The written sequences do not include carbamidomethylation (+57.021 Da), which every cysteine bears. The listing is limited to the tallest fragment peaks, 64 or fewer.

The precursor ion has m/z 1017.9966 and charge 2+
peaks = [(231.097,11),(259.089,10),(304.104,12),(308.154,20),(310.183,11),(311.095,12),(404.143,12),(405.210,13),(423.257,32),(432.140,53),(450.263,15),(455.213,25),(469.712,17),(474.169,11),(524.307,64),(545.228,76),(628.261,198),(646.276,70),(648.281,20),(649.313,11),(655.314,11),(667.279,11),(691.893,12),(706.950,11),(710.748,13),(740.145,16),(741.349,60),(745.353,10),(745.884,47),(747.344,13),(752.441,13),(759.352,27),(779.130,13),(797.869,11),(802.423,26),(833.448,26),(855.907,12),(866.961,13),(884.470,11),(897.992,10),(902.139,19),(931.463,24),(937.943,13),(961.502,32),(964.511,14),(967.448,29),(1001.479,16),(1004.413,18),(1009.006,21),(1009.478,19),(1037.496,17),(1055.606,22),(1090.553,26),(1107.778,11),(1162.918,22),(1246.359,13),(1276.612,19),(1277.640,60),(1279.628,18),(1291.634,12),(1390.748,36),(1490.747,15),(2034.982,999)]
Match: [+42.0106]-MEELTIWEQHTATLYK (99%)
Modifications: acetylation on the N-terminus; Cleavages seen: 11 of 15; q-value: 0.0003; Source protein: Tight junction protein ZO-3 (Tjp3, Q9QXY1); Location: 1-16; Taxon: Mus musculus; Measured neutral mass: 2033.979 Da
Marked peaks: 404.143 a3; 423.257 y3; 432.140 b3; 524.307 y4; 545.228 b4; 628.261 b5-H2O; 646.276 b5; 741.349 b6-H2O; 745.884 y12++; 747.344 b12-H2O++; 759.352 b6; 797.869 b13-H2O++; 802.423 y13++; 833.448 y7; 866.961 y14++; 931.463 y15++; 961.502 y8; 1009.006 precursor-H2O++; 1009.478 precursor-NH3++; 1090.553 y9; 1276.612 y10; 1490.747 y12; 2034.982 precursor

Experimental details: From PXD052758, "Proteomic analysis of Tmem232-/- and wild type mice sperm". This sample is of Mus musculus origin. Experimental condition: material: sperm from caudal epididymis; time: 8 weeks old; multiplexed genotypes: Tmem232 knockout and wild type. Cleaved with trypsin. The peptides were measured on timsTOF Pro. Fragment peaks have been charge-reduced to 1+ wherever their charge could be determined.